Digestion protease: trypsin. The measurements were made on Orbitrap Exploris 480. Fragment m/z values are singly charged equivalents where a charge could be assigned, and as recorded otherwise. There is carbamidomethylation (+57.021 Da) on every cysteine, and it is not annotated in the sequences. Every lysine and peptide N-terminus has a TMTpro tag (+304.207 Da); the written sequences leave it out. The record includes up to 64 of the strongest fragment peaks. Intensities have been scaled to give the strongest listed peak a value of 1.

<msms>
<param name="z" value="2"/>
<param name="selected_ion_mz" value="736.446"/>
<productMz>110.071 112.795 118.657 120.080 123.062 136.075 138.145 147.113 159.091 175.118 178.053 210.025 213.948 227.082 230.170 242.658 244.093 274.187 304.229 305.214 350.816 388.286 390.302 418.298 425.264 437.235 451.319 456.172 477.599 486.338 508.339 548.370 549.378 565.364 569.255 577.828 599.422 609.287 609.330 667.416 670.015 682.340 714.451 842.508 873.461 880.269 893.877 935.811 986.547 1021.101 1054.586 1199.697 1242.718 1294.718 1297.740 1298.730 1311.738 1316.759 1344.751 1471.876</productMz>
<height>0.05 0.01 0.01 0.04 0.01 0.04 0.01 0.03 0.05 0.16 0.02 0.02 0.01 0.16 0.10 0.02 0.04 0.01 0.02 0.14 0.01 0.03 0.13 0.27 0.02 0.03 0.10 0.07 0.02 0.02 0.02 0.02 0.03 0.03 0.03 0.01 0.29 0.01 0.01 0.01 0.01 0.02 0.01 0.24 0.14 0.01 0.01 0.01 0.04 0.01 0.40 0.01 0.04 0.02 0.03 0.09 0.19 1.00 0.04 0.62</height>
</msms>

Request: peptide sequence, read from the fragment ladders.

With m/z 736.446 and charge 2+, the precursor has a neutral mass of 1470.877 Da.

y ions, from the C-terminus, starting at water plus a proton (19.018):
y1 175.118: +156.100 = R
y2 274.187: +99.069 = V
y4 486.338: +212.151 = a gap (could be L/I + V, in either order)
y5 599.422: +113.084 = L/I
y6 714.451: +115.029 = D
y7 842.508: +128.057 = Q
y9 1054.586: +212.078 = a gap (could be D + P, in either order)
Beyond the last y ion, up to the whole peptide (MH+): 417.30 = L/I with the terminal +304.21

b series from the N-terminal end, starting value H+ (1.007):
b1 418.298: +417.291 = L/I with the terminal +304.21
b(n) 873.461: +455.163 = an unresolved gap
b(n) 986.547: +113.086 = L/I

Together the steps give L[gap 212.078]QDL[gap 212.151]VR, with each open stretch written as its mass. Any L could be I.

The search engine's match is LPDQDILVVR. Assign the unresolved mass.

212.078: PD, 212.080 by calculation
212.151: LV, 212.152 by calculation
Total: 1470.873 Da calculated, 1470.877 Da from the precursor.

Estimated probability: 0.99
Ion assignments: {"175.12": "y1", "274.19": "y2", "305.21": "intact tag", "390.30": "a1", "418.30": "b1", "456.17": "internal-PDQD", "486.34": "y4", "569.26": "internal-PDQDI", "599.42": "y5", "682.34": "internal-PDQDIL", "714.45": "y6", "842.51": "y7", "873.46": "b5", "986.55": "b6", "1054.59": "y9", "1471.88": "precursor"}